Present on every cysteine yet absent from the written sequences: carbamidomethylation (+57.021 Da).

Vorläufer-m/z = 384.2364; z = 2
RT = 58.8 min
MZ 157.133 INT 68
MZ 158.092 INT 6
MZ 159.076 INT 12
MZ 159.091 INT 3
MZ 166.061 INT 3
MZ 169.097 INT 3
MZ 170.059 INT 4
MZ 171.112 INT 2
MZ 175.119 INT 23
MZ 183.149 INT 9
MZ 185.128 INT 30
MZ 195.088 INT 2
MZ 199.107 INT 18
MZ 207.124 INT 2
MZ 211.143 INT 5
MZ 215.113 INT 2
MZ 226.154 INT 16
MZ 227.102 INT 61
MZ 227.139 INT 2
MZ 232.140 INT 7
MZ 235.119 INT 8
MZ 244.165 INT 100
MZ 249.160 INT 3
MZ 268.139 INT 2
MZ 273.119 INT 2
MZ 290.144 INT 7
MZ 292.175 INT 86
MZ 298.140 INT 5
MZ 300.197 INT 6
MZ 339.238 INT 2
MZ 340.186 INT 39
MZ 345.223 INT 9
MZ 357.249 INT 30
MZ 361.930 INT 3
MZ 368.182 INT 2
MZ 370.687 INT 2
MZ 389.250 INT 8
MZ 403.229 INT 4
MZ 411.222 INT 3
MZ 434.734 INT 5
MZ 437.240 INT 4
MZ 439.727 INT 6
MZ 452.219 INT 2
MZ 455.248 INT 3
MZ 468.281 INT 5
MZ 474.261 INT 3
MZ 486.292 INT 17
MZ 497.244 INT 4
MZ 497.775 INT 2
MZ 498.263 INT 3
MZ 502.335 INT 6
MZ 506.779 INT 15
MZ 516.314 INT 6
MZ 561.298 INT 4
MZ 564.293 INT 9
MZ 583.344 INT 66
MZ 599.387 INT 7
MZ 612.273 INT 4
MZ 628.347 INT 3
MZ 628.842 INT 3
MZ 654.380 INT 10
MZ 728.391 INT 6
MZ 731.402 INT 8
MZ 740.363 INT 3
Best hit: LAPELPK (99%)
Calculated mass: 766.4589 Da; Matched intensity: 72%; Bonds covered: 5 of 6; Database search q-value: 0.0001; Precursor neutral mass: 766.458 Da; Order not fixed by the main ion series: P6-K7
Peaks accounted for: 244.165 y2 +PK; 357.249 y3 +L; 486.292 y4 +E; 583.344 y5 +P; 292.175 y5^2; 654.380 y6 +A; 185.128 b2 +LA; 411.222 b4 +PE; 226.154 y2-18; 227.139 y2-17; 339.238 y3-18; 468.281 y4-18; 157.133 a2; 169.097 internal AP; 183.149 internal LP-28; 199.107 internal PE-28; 211.143 internal LP; 227.102 internal PE; 298.140 internal APE; 340.186 internal PEL; 437.240 internal PELP

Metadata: Organisms in this study: Alteromonas macleodii and Ruegeria pomeroyi DSS-3. Recorded for this sample: strain: DSS-3; material: cells; medium: acetate. The proteins were cleaved with trypsin. The experiment used Orbitrap Fusion as its mass spectrometer.